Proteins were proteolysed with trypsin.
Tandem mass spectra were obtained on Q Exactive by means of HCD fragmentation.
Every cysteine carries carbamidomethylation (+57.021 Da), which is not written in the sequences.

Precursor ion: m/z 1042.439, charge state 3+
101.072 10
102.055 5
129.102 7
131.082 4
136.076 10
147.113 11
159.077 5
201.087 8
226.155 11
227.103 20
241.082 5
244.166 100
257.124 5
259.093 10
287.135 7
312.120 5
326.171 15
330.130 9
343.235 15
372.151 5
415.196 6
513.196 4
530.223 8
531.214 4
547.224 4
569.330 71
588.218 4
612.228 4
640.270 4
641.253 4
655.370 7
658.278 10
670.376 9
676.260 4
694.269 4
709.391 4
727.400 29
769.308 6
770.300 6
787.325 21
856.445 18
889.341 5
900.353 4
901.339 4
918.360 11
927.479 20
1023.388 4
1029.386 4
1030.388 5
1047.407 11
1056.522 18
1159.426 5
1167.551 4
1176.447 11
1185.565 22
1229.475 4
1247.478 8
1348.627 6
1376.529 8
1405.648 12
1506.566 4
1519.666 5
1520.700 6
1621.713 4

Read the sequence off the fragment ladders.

From precursor m/z 1042.439 and charge 3+, the neutral mass comes to 3124.295 Da.

y ions read from the C-terminal end; the starting point is water plus a proton (19.018):
y1 147.113: +128.095 = K
y2 244.166: +97.053 = P
y3 343.235: +99.069 = V
y5 569.330: +226.095 = a gap that may be E + P (this step gives no order)
y6 670.376: +101.046 = T
y7 727.400: +57.024 = G
y8 856.445: +129.045 = E
y9 927.479: +71.034 = A
y10 1056.522: +129.043 = E
y11 1185.565: +129.043 = E
y12 1348.627: +163.062 = Y
y13 1405.648: +57.021 = G
Interval from the last y ion to the full peptide (MH+): 1719.65 = an unassigned stretch

In the b series, reading runs from the N-terminus and begins at a proton (1.007):
b2 159.077: +158.070 = a gap that may be A + S, or G + T (this step gives no order)
b3 287.135: +128.058 = Q
b4 415.196: +128.061 = Q
b5 530.223: +115.027 = D
b6 658.278: +128.055 = Q
b7 787.325: +129.047 = E
b8 918.360: +131.035 = M
b9 1047.407: +129.047 = E
b10 1176.447: +129.040 = E
b11 1247.478: +71.031 = A
b12 1376.529: +129.051 = E

Given the precursor mass, the b ion at 1376.529 and the y ion at 1405.648 break bonds that are 344.13 apart: an unassigned stretch

Sequence with mass gaps: [158.070]QQDQEMEEAE[344.13]GYEEAEGT[226.095]VPK.

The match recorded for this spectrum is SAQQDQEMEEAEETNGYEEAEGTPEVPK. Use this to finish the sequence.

158.070 = SA (calculated 158.069)
344.13 = ETN (calculated 344.133)
226.095 = PE (calculated 226.095)
Calculated mass 3124.294 Da; observed 3124.295 Da.

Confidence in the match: 99%
Identified fragments: 101.072: immonium Q, 102.055: immonium E, 129.102: y(1)-H2O+, 131.082: a(2)+, 136.076: immonium Y, 147.113: y(1)+, 159.077: b(2)+, 201.087: int EA, 226.155: y(2)-H2O+, 227.103: int PE, 241.082: int EE-H2O, 244.166: y(2)+, 257.124: int QQ, 259.093: int EE, 287.135: b(3)+, 312.120: int EEA-H2O, 326.171: int PEV, 330.130: int EEA, 343.235: y(3)+, 372.151: int QQD, 415.196: b(4)+, 513.196: b(5)-NH3+, 530.223: b(5)+, 569.330: y(5)+, 640.270: b(6)-H2O+, 641.253: b(6)-NH3+, 658.278: b(6)+, 670.376: y(6)+, 709.391: y(7)-H2O+, 727.400: y(7)+, 769.308: b(7)-H2O+, 770.300: b(7)-NH3+, 787.325: b(7)+, 856.445: y(8)+, 900.353: b(8)-H2O+, 901.339: b(8)-NH3+, 918.360: b(8)+, 927.479: y(9)+, 1029.386: b(9)-H2O+, 1030.388: b(9)-NH3+, 1047.407: b(9)+, 1056.522: y(10)+, 1159.426: b(10)-NH3+, 1167.551: y(11)-H2O+, 1176.447: b(10)+, 1185.565: y(11)+, 1229.475: b(11)-H2O+, 1247.478: b(11)+, 1348.627: y(12)+, 1376.529: b(12)+, 1405.648: y(13)+